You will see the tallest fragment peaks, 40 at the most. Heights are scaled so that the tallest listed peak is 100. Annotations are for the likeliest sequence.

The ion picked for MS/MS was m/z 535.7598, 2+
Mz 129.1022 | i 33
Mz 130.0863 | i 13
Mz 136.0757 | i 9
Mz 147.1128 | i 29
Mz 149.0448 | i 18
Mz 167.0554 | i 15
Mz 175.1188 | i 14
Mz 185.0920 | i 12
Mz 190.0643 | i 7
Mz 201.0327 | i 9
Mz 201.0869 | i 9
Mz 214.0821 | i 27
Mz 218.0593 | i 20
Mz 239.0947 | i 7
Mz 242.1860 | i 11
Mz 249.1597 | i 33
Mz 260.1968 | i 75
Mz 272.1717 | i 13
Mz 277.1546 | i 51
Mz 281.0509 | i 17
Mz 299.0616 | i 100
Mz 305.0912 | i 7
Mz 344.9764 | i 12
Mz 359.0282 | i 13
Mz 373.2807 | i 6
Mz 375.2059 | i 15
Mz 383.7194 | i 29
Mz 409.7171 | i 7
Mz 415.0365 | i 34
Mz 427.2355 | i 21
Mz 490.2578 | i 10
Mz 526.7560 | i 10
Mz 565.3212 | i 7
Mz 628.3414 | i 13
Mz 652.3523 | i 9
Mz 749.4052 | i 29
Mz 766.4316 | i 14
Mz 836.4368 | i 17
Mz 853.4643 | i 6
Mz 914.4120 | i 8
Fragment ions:
mz,ion
175.12,y1+ +R
272.17,y2+ +P
766.43,y7+
383.72,y7++
853.46,y8+ +S
427.24,y8++
218.06,b2+ +GC(cam)
305.09,b3+ +S
565.32,y5-NH3+
652.35,y6-NH3+
749.41,y7-NH3+
375.21,y7-NH3++
836.44,y8-NH3+
190.06,a2+
526.76,parent-H2O++
Call: GC(cam)SPSGPRPR
Estimated confidence: 75%
Could also be: none in contention

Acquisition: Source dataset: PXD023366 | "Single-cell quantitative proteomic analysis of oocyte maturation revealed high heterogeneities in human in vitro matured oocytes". The sample was taken from Homo sapiens. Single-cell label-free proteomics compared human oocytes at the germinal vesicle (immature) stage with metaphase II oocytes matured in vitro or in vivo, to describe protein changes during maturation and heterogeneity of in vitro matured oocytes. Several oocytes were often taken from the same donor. Conditions of this sample: material: oocyte (single cell); time: metaphase II; treatment: in vitro maturation. Cleavage enzyme: trypsin. Precursors were fragmented using HCD; instrument: Q Exactive HF.